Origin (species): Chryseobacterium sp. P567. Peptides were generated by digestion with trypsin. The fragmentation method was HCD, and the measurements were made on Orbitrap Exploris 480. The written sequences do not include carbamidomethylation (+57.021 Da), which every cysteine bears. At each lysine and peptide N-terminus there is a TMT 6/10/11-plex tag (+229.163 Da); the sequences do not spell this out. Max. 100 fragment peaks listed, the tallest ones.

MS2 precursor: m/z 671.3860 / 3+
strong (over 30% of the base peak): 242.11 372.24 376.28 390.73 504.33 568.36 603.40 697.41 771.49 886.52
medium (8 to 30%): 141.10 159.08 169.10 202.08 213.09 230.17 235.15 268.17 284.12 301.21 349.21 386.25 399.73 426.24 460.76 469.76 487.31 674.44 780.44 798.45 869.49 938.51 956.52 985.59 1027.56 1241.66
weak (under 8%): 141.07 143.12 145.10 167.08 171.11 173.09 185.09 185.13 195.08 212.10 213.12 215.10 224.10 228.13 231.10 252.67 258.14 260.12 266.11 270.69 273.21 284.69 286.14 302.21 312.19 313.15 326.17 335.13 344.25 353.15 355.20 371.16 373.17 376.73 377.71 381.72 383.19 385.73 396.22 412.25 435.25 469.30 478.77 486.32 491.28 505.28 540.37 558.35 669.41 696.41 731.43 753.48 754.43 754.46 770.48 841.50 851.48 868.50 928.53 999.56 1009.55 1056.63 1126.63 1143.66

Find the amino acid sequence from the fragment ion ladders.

The precursor, m/z 671.3860 with charge state 3+, has neutral mass 2011.136 Da.

The y ladder begins at 19.018 (water plus a proton) and is read from the C-terminus:
y1 376.28: +357.26 = K(+229.16)
y2 504.33: +128.05 = Q
y3 603.40: +99.07 = V
y4 674.44: +71.04 = A
y5 771.49: +97.05 = P
y6 886.52: +115.03 = D
y7 985.59: +99.07 = V
y8 1056.63: +71.04 = A
y9 1143.66: +87.03 = S
Beyond the last y ion, up to the whole peptide (MH+): 868.48 = a gap, not read here

b series, read from the N-terminus, beginning at a proton (1.007):
b1 301.21: +300.20 = A with the terminal +229.16
b2 372.24: +71.03 = A
b3 469.30: +97.06 = P
b4 568.36: +99.06 = V
b5 697.41: +129.05 = E
b6 798.45: +101.04 = T
b7 869.49: +71.04 = A
b8 956.52: +87.03 = S
b9 1027.56: +71.04 = A
b10 1126.63: +99.07 = V
b11 1241.66: +115.03 = D

The peptide assignment is AAPVETASAVDPAVQK, for which the calculated mass is 2011.136 Da.

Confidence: 99%
Peak labels:
ion	m/z
internal AS-H2O	141.07
internal AP-CO	141.10
internal AV-CO	143.12
internal TA-CO	145.10
internal AS	159.08
internal AP	169.10
internal AV	171.11
internal TA	173.09
internal DP-CO	185.09
internal DP	213.09
internal VD	215.10
internal VQ	228.13
cleaved tag	230.17
internal ET	231.10
internal TAS-H2O	242.11
y2²⁺	252.67
internal SAV	258.14
internal TAS	260.12
internal APV	268.17
a1	273.21
internal DPA	284.12
internal AVD	286.14
b1	301.21
y3²⁺	302.21
internal PVE	326.17
a2	344.25
b2	372.24
internal SAVD	373.17
y1	376.28
internal AVDP	383.19
y5²⁺	386.25
internal PAVQ	396.22
y6-NH3²⁺	435.25
b3	469.30
y2-H2O	486.32
y2-NH3	487.31
y2	504.33
a4	540.37
b4	568.36
y3	603.40
a5	669.41
y4	674.44
b5	697.41
y5-NH3	754.46
y5	771.49
b6-H2O	780.44
b6	798.45
a7	841.50
b7-H2O	851.48
y6-H2O	868.50
b7	869.49
y6	886.52
a8	928.53
b8-H2O	938.51
b8	956.52
y7	985.59
a9	999.56
b9-H2O	1009.55
b9	1027.56
y8	1056.63
b10	1126.63
y9	1143.66
b11	1241.66